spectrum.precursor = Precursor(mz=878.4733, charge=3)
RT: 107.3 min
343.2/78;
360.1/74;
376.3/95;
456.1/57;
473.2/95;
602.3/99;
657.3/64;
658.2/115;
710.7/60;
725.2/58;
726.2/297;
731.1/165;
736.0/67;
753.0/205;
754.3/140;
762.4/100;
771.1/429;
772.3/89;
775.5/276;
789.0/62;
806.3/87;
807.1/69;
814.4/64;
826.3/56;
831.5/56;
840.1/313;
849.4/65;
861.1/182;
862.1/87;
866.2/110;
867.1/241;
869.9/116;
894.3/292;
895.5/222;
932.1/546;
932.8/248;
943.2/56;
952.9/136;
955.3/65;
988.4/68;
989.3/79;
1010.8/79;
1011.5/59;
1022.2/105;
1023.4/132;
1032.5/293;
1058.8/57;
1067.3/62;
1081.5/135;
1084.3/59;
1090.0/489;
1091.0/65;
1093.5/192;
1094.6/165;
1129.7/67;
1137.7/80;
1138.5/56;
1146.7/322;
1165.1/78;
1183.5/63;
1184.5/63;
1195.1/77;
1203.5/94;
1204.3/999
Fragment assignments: 360.1 = y_3 +ANR; 473.2 = y_4 +I; 602.3 = y_5 +E; 894.3 = y_7 +YE; 1093.5 = y_9 +AQ; 726.2 = y_10^2+ +K[+229.1629]; 775.5 = y_11^2+ +V; 840.1 = y_12^2+ +E; 932.1 = y_14^2+ +IA; 988.4 = y_15^2+ +I; 1032.5 = y_16^2+ +S; 1090.0 = y_17^2+ +D; 1203.5 = y_19^2+ +DL; 658.2 = b_6; 955.3 = b_9 +IIA; 1084.3 = b_10 +E; 1183.5 = b_11 +V; 771.1 = b_12^2+ +K[+229.1629]; 806.3 = b_13^2+ +A; 1137.7 = b_18^2+; 762.4 = b_12-NH3^2+ or b_12-H2O^2+; 1094.6 = y_9 isotope
Matches:
1) NLDLDSIIAEVK[+229.1629]AQYEEIANR, confident
Modified residues: a TMT 6/10/11-plex tag on K12
Chemical formula: C112[13C]4H190N29[15N]O39
Monoisotopic mass: 2632.3911 Da
Precursor mass error: +2.6 ppm
Cleavages seen: 14 of 20
Source protein: Keratin, type II cytoskeletal 5 (KRT5, P13647)
Protein positions: 332-352
Neutral mass: 2632.398 Da
Order not shown by the fragments: N1-L2, D3-L4, I8-A9, Y15-E16, A19-R21

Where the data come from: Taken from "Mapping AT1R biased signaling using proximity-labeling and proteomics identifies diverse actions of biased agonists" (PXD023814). The sample originates from Homo sapiens. Sample conditions: material: cells (streptavidin-enriched proximity-labeled proteins); genotype: doxycycline-inducible AT1R-APEX overexpression; extract: biotin-streptavidin enrichment; method: TMT multiplexed labeling, Orbitrap. The protein sample was treated with trypsin for digestion. How were the ions fragmented? By CID. Fragment masses are of low resolution, good to about 0.5 m/z.